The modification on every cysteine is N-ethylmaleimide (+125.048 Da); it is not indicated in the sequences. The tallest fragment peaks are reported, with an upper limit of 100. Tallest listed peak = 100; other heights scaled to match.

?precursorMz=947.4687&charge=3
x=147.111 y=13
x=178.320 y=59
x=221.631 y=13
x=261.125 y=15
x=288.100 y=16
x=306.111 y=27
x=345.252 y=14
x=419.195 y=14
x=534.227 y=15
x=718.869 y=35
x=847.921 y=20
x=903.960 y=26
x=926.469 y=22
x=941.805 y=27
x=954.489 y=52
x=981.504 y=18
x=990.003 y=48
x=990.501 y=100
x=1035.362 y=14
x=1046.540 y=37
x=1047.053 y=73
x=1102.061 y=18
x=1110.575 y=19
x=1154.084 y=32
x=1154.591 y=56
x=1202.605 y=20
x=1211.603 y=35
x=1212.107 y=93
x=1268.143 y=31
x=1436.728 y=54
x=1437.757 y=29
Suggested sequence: ASM[+15.9949]LDSQLATLQEPHETDEVNVAVVK
Estimated probability: 90%
Alternative assignments: none found
Residues the ladder does not order: A1-M3, L11-E13, P14-H15, E16-A23
Interpreted peaks:
y1 147.111
int(M[+15.9949]L) 261.125
b3-H2O 288.100
b3 306.111
y3 345.252
b4 419.195
b5 534.227
y13++ 718.869
y16++ 903.960
precursor-NH3+++ 941.805
y17++ 954.489
y18-NH3++ 981.504
y18++ 990.003
y18++ M+1 990.501
y19++ 1046.540
y20-NH3++ 1102.061
y20++ 1110.575
y21++ 1154.084
y21++ M+1 1154.591
y11 1202.605
y22++ 1211.603
y22++ M+1 1212.107
y23++ 1268.143
y13 1436.728

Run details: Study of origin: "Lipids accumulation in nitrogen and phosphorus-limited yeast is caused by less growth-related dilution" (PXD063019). The study covers Yarrowia lipolytica and Rhodotorula toruloides. Recorded for this sample: strain: IFO0880; material: cells; method: label-free data-dependent acquisition, Orbitrap Fusion Lumos. The protease used was trypsin. The experiment used HCD for fragmentation.